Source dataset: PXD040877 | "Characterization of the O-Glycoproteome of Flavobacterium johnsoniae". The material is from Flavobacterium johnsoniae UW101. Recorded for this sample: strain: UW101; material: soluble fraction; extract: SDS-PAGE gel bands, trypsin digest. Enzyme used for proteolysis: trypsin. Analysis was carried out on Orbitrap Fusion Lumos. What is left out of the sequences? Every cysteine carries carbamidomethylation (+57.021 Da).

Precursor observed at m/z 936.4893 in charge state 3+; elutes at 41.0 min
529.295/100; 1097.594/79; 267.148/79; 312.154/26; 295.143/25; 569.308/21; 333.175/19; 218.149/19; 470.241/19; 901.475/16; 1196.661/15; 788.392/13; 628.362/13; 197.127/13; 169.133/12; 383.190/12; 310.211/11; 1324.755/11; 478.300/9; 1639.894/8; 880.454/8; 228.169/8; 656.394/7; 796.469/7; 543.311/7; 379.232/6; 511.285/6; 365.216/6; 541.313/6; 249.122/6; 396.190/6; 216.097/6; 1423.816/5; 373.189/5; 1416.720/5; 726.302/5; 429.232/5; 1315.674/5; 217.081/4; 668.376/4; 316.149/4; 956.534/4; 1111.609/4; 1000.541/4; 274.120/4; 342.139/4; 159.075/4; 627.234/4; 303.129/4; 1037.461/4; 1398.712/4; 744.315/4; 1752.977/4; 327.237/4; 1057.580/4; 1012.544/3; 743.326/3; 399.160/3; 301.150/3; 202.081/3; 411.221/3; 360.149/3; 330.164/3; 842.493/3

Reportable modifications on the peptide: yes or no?
None.

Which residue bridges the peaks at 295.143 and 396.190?
The match is threonine (T): gap 101.047, residue mass 101.048.

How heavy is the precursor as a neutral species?
Using (m/z − 1.00728) × 3, the mass is 2806.446 Da.

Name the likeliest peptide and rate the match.
FFTGSNTNSVISEVKVPVLCVPVDAK
Match probability: 99%

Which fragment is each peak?
159.08 [int TG]; 169.13 [int VP-CO]; 197.13 [int VP]; 202.08 [int SN]; 216.10 [int NT]; 217.08 [int SE]; 218.15 [y2]; 228.17 [int VK]; 249.12 [int FT]; 267.15 [a2]; 274.12 [int LC]; 295.14 [b2]; 301.15 [int NSV]; 303.13 [int SNT]; 310.21 [int PVL]; 312.15 [int PVD]; 316.15 [y3-NH3]; 327.24 [int VKV]; 330.16 [int ISE]; 333.18 [y3]; 360.15 [int TGSN]; 373.19 [int VLC]; 383.19 [int PVDA]; 396.19 [b3]; 411.22 [int VPVD]; 429.23 [int VISE]; 470.24 [int PVLC]; 511.29 [y5-H2O]; 529.30 [y5]; 569.31 [int PVLCV]; 628.36 [y6]; 788.39 [y7]; 901.48 [y8]; 1000.54 [y9]; 1037.46 [b10-H2O]; 1097.59 [y10]; 1196.66 [y11]; 1324.76 [y12]; 1423.82 [y13]; 1639.89 [y15]; 1752.98 [y16]

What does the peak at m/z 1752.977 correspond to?
Peak m/z 1752.977 -> y16: the last 16 residues (ISEVKVPVLCVPVDAK), charge 1+.

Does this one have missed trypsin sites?
1, C-terminal to K15.

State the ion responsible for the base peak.
Assignment for m/z 529.295: y5, i.e. the last 5 residues (PVDAK), charge 1+.